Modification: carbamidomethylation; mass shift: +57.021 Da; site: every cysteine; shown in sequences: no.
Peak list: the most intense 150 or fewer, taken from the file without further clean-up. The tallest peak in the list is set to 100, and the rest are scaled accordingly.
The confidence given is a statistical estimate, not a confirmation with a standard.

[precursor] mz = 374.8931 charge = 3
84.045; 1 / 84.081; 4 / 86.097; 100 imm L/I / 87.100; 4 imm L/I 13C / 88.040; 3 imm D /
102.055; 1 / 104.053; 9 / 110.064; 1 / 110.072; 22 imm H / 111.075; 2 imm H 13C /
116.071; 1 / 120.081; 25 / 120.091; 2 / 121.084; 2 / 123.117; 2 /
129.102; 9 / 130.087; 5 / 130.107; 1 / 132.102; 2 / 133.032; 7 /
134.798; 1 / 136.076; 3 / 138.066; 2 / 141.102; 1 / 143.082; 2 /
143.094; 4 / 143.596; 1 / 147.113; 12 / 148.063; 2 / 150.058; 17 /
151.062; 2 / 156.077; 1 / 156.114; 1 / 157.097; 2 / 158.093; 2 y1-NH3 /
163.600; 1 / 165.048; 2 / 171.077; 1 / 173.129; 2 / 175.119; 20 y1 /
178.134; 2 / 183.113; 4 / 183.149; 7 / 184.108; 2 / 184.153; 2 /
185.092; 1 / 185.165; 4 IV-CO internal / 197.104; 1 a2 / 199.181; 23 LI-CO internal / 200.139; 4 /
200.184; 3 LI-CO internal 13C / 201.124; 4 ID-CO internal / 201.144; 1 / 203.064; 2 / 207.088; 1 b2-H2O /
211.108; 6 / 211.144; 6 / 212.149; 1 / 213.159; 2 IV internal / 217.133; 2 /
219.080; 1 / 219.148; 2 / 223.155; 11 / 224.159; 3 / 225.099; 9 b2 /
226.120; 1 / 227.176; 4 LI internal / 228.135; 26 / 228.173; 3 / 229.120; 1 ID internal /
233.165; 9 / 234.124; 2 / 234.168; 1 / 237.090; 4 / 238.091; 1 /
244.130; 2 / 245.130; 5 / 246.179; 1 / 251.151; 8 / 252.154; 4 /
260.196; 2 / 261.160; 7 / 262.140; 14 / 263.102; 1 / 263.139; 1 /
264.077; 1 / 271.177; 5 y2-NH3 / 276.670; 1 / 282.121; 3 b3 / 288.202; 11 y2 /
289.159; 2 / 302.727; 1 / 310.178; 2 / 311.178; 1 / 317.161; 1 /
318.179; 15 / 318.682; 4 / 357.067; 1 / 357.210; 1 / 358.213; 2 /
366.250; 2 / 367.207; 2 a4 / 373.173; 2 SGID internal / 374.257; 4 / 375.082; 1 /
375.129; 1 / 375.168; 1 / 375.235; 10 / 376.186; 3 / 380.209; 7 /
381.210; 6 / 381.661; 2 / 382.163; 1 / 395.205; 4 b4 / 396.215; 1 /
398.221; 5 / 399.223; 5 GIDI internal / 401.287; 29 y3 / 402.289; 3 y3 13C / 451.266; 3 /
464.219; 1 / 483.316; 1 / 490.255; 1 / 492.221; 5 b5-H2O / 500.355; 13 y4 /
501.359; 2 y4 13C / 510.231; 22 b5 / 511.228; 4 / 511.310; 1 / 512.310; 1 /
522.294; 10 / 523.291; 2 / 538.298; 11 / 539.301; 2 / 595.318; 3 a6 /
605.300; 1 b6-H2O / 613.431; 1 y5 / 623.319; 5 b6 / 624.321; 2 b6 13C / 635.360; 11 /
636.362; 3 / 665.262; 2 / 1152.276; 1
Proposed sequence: HSGIDIVLIR (confidence 99%)
Monoisotopic mass: 1121.6557 Da; Precursor mass error: +1.6 ppm; Matched intensity: 44%; Bond coverage: 8 of 9; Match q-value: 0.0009; Observed mass: 1121.657 Da; Order not shown by the fragments: H1-S2

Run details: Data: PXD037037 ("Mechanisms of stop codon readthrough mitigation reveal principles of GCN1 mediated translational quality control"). Species listed for the study: Caenorhabditis elegans and Homo sapiens. Protein digestion was performed with trypsin. Which instrument and fragmentation? Q Exactive HF and HCD.